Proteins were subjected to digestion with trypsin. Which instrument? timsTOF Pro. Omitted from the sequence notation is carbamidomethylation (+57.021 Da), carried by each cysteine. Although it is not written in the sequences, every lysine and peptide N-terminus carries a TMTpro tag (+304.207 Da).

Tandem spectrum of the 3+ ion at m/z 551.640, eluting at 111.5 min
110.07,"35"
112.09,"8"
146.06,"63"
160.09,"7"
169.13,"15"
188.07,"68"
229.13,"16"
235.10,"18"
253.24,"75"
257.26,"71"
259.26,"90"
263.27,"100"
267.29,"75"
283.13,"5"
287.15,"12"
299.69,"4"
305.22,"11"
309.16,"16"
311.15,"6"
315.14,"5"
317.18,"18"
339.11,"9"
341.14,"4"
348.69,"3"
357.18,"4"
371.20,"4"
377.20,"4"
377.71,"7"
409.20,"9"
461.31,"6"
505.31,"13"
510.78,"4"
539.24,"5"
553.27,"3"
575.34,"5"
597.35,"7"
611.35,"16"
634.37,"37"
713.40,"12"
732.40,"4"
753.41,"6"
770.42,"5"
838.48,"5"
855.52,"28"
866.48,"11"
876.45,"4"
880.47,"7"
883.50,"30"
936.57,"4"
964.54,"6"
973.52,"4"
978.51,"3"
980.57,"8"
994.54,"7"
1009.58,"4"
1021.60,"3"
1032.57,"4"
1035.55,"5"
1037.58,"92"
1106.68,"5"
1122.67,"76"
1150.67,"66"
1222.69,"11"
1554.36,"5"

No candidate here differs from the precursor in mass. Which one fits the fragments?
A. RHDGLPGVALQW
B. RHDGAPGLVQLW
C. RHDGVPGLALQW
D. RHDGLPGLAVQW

Answer D: RHDGLPGLAVQW.

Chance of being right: 95%
Peaks accounted for: 110.07: Imm-H | 299.69: b2^2 | 315.14: y2-18 | 348.69: b3-17^2 | 377.20: b4-17^2 | 461.31: b1 | 510.78: b7-17^2 | 611.35: b9^2 | 713.40: b3 | 770.42: b4 | 866.48: b5-17 | 883.50: b5 | 980.57: b6 | 1009.58: a7 | 1037.58: b7 | 1122.67: a8 | 1150.67: b8